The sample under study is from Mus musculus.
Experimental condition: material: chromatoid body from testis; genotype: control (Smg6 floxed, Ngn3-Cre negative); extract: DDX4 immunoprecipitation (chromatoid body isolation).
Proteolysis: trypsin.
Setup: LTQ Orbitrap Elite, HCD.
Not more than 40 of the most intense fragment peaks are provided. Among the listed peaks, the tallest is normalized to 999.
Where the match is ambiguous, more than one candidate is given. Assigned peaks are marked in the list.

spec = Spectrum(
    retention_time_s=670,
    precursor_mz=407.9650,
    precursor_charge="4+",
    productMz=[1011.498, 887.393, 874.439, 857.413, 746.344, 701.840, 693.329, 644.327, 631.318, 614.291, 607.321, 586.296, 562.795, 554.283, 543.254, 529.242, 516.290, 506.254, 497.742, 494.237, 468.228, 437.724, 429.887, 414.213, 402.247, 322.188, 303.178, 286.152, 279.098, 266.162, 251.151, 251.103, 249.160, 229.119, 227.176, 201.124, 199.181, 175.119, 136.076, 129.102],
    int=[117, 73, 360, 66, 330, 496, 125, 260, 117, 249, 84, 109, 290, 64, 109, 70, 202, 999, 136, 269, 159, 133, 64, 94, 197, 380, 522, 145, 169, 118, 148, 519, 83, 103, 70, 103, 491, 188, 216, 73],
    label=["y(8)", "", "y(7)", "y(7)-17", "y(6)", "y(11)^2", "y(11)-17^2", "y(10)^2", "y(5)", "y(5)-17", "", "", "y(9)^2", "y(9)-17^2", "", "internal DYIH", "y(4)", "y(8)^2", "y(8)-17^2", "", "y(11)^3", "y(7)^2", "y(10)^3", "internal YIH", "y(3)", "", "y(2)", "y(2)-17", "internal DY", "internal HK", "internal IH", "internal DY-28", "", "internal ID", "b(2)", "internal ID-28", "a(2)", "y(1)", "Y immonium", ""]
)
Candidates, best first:
  LIDYIHKDDNVQR (high)
Bond coverage: 11 of 12
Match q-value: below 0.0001
From protein: Piwi-like protein 1 (Piwil1, Q9JMB7)
Taxon: Mus musculus
Observed mass: 1627.831 Da